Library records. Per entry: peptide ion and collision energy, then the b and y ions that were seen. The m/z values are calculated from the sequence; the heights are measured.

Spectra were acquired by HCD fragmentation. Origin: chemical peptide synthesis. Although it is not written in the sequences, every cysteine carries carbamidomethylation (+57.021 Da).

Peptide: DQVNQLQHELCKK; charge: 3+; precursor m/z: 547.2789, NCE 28
147.113 | 445 y1+
244.093 | 4885 b2+
275.208 | 156 y2+
343.161 | 546 b3+
407.716 | 224 y6++
435.238 | 282 y3+
457.204 | 48 b4+
471.745 | 304 y7++
528.287 | 837 y8++
548.323 | 223 y4+
592.316 | 782 y9++
649.338 | 6982 y10++
677.365 | 345 y5+
698.872 | 10000 y11++
814.424 | 463 y6+
942.483 | 259 y7+
1055.567 | 194 y8+

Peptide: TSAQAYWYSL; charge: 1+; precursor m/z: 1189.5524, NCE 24
382.197 | 476 y3+
388.183 | 706 b4+
459.220 | 2201 b5+
568.277 | 1542 y4+
622.283 | 6484 b6+
731.340 | 2119 y5+
802.377 | 934 y6+
808.362 | 8848 b7+
930.436 | 703 y7+
971.426 | 10000 b8+
1001.473 | 711 y8+
1058.458 | 3638 b9+

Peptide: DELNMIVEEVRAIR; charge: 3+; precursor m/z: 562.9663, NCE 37
175.119 | 3618 y1+
245.077 | 8452 b2+
258.174 | 67 y4++
288.203 | 196 y2+
307.708 | 2048 y5++
358.161 | 861 b3+
359.240 | 891 y3+
372.230 | 1495 y6++
436.751 | 1313 y7++
472.204 | 300 b4+
486.285 | 6196 y8++
515.341 | 128 y4+
542.827 | 6523 y9++
603.244 | 235 b5+
608.348 | 6758 y10++
614.410 | 444 y5+
665.369 | 10000 y11++
721.911 | 5083 y12++
743.452 | 356 y6+
786.432 | 193 y13++
872.495 | 568 y7+
971.563 | 731 y8+
1084.647 | 293 y9+
1215.688 | 43 y10+